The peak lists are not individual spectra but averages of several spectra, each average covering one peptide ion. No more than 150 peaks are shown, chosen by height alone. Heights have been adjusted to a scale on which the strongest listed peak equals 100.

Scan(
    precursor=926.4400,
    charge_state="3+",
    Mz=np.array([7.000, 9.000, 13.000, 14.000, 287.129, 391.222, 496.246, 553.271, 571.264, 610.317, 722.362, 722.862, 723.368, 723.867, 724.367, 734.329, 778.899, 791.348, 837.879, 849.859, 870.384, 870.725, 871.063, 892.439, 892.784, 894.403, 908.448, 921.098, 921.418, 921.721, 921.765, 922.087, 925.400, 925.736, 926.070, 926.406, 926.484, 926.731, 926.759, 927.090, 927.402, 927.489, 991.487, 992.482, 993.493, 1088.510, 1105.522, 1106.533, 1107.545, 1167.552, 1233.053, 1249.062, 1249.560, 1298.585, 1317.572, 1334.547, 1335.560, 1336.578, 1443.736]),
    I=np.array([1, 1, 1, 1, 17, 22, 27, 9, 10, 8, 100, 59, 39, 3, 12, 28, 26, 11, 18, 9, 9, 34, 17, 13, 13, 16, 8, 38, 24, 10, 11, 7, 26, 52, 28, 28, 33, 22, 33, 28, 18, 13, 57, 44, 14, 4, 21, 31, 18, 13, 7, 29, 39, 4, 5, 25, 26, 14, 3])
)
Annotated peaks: 391.222: y3+ +PFK | 991.487: y9+ | 496.246: y9++ | 1105.522: y10+ +N | 553.271: y10++ | 1443.736: y13+ +PQI | 722.362: y13++ | 778.899: y14++ +L | 571.264: b5+ | 734.329: b6+ +Y | 791.348: b7+ +G | 1334.547: b12+ | 1088.510: y10-NH3+ | 722.862: y13++ 13C | 723.368: y13++ 13C2 | 723.867: y13++ 13C3 | 992.482: y9+ 13C | 993.493: y9+ 13C2 | 1335.560: b12+ 13C | 1336.578: b12+ 13C2
Proposed sequence: ALEEQYGGDEELPQINPGFNNAPFK
Probability correct: 90%
Runners-up: none
Calculated mass: 2776.2980 Da; Share of listed intensity explained: 44%; Residues whose order the peaks leave open: A1-Q5, G8-E11, P13-I15, P17-A22, P23-K25

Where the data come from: The sample was obtained from Zea mays. Fragmentation method: CID.